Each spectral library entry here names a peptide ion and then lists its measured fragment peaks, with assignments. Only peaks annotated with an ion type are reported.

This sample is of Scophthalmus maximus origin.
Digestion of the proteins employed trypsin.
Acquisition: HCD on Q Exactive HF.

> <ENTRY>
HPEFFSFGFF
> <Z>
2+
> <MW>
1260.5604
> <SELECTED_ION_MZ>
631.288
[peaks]
> 110.071 Th, 3 [imm(H)]
> 120.081 Th, 100 [imm(F)]
> 166.086 Th, 21 [y1]
> 177.102 Th, 7 [int(FG-CO)]
> 205.098 Th, 3 [int(FG)]
> 235.120 Th, 7 [b2]
> 313.156 Th, 7 [y2]
> 346.151 Th, 5 [b3-H2O]
> 364.166 Th, 2 [b3]
> 374.171 Th, 2 [int(PEF)]
> 511.234 Th, 1 [b4]
> 658.304 Th, 3 [b5]
> 727.321 Th, 7 [b6-H2O]
> 745.328 Th, 6 [b6]
> 874.391 Th, 1 [b7-H2O]
> 892.398 Th, 2 [b7]
> 921.427 Th, 3 [a8]
> 931.404 Th, 9 [b8-H2O]
> 949.418 Th, 23 [b8]
> 1068.494 Th, 4 [a9]
> 1078.499 Th, 2 [b9-H2O]
> 1096.495 Th, 6 [b9]
Confidence: 99%

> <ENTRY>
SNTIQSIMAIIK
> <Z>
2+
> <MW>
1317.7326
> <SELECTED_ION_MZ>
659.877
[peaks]
> 129.102 Th, 43 [y1-H2O]
> 130.086 Th, 13 [y1-NH3]
> 147.113 Th, 35 [y1]
> 187.144 Th, 27 [int(TI-CO)]
> 197.129 Th, 12 [int(TI-H2O)]
> 201.125 Th, 14 [int(SI)]
> 202.082 Th, 56 [b2]
> 215.140 Th, 14 [int(TI)]
> 242.151 Th, 9 [int(IQ)]
> 260.197 Th, 27 [y2]
> 285.120 Th, 60 [b3-H2O]
> 303.130 Th, 70 [b3]
> 373.280 Th, 11 [y3]
> 398.203 Th, 17 [b4-H2O]
> 403.202 Th, 12 [int(SIMA)]
> 444.318 Th, 12 [y4]
> 575.363 Th, 23 [y5]
> 650.862 Th, 13 [parent-H2O^2+]
> 651.353 Th, 14 [parent-NH3^2+]
> 688.441 Th, 20 [y6]
> 775.478 Th, 67 [y7]
> 885.531 Th, 9 [y8-H2O]
> 886.508 Th, 29 [y8-NH3]
> 903.535 Th, 100 [y8]
> 1016.623 Th, 32 [y9]
> 1117.672 Th, 21 [y10]
Confidence: 99%